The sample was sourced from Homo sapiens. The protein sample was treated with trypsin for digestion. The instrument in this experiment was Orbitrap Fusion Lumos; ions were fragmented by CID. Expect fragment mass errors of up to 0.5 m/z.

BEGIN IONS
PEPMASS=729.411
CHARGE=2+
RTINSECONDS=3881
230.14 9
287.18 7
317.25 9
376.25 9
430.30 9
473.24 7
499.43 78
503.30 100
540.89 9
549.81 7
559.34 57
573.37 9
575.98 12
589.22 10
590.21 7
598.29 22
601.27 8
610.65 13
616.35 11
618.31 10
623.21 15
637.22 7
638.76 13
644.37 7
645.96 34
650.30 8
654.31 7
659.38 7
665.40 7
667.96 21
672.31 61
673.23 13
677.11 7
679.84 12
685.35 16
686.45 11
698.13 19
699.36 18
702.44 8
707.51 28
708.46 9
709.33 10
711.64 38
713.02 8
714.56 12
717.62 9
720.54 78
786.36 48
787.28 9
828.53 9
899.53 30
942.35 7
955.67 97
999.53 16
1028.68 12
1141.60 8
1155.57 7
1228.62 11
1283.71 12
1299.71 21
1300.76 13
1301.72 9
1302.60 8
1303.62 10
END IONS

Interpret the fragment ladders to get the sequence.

Neutral precursor mass: 1456.807 Da, from m/z 729.411 at charge 2+.

Reading the y ions from the C-terminus, with water plus a proton (19.018) as the start:
y 503.30: +484.28 = an unread stretch
y 618.31: +115.01 = D
y 786.36: +168.05 = a gap, perhaps A + P
y 899.53: +113.17 = L/I
y 1141.60: +242.07 = a gap, perhaps E + L/I, or N + Q
End of the y ladder to MH+: 316.21 = S with the terminal +229.16

Starting from a proton (1.007), the b series reads from the N-terminus:
b1 317.25: +316.24 = S with the terminal +229.16
b2 430.30: +113.05 = L/I
b3 559.34: +129.04 = E
b 955.67: +396.33 = an unread stretch
b 1155.57: +199.90 = a gap, perhaps A + E, or L/I + S, or T + V
b 1283.71: +128.14 = Q
Last b ion to MH+ minus water: 156.09 = R

Sequence with mass gaps: (tmt)-SLEL<168.05>D<199.90>QR. L is written for L/I.

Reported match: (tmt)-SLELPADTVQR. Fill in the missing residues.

- PA: calculated 168.090, observed 168.05
- TV: calculated 200.116, observed 199.90
The whole peptide comes to 1456.809 Da, against 1456.807 measured.

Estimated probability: 0.99
Fragment assignments:
503.30: y4
955.67: b7
720.54: parent-H2O++
672.31: b4 or y6-NH3
559.34: b3
786.36: y7
899.53: y8
1283.71: b10
618.31: y5
787.28: y7 13C
430.30: b2
317.25: b1
1141.60: y10
601.27: y5-NH3
1155.57: b9
654.31: b4-H2O
644.37: a4